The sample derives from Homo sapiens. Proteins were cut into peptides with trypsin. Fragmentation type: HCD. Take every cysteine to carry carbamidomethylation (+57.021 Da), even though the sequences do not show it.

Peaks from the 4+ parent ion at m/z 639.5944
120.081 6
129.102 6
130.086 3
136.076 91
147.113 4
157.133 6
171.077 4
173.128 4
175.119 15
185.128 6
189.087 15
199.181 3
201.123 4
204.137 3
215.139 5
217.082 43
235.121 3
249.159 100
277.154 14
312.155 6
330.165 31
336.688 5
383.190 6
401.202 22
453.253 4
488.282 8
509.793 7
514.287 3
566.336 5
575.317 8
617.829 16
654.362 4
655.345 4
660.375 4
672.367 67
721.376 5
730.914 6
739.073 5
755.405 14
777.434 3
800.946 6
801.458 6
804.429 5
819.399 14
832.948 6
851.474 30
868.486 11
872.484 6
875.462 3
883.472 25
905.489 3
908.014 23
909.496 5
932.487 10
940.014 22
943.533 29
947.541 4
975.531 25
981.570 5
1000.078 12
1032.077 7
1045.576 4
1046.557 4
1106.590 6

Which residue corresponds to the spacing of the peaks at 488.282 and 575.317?
The step is 87.035; serine (S) has residue mass 87.032 and matches it.

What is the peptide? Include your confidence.
YISELAITTRPHQIIM[Oxidation]PSAIER
Match probability: 99%
Alternatives: none

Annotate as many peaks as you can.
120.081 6 none
129.102 6 none
130.086 3 none
136.076 91 Y immonium
147.113 4 none
157.133 6 internal LA-CO
171.077 4 none
173.128 4 internal IS-CO
175.119 15 y1
185.128 6 internal LA
189.087 15 internal SE-CO
199.181 3 none
201.123 4 internal IS
204.137 3 none
215.139 5 internal IT
217.082 43 internal SE
235.121 3 internal PH
249.159 100 a2
277.154 14 b2
312.155 6 internal ISE-H2O
330.165 31 internal ISE
336.688 5 y6(2+)
383.190 6 none
401.202 22 y7-H2O(2+)
453.253 4 none
488.282 8 y4
509.793 7 none
514.287 3 y9-H2O(2+)
566.336 5 none
575.317 8 y5
617.829 16 none
654.362 4 y6-H2O
655.345 4 y6-NH3
660.375 4 none
672.367 67 y6
721.376 5 none
730.914 6 none
739.073 5 none
755.405 14 y7-CH4SO
777.434 3 none
800.946 6 y14-CH4SO(2+)
801.458 6 none
804.429 5 none
819.399 14 y7
832.948 6 y14(2+)
851.474 30 y15-CH4SO(2+)
868.486 11 y8-CH4SO
872.484 6 none
875.462 3 none
883.472 25 y15(2+)
905.489 3 none
908.014 23 y16-CH4SO(2+)
909.496 5 none
932.487 10 y8
940.014 22 y16(2+)
943.533 29 y17-CH4SO(2+)
947.541 4 none
975.531 25 y17(2+)
981.570 5 y9-CH4SO
1000.078 12 y18-CH4SO(2+)
1032.077 7 y18(2+)
1045.576 4 y9
1046.557 4 none
1106.590 6 none

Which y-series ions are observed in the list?
y1, y4, y5, y6, y7, y8, y9, y14, y15, y16, y17 and y18.

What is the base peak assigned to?
The ion a2 gives the peak at m/z 249.159; it corresponds to the first 2 residues (YI), charge 1+, minus CO.

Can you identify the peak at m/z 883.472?
Assignment for m/z 883.472: y15(2+), i.e. the last 15 residues (TTRPHQIIMPSAIER), charge 2+.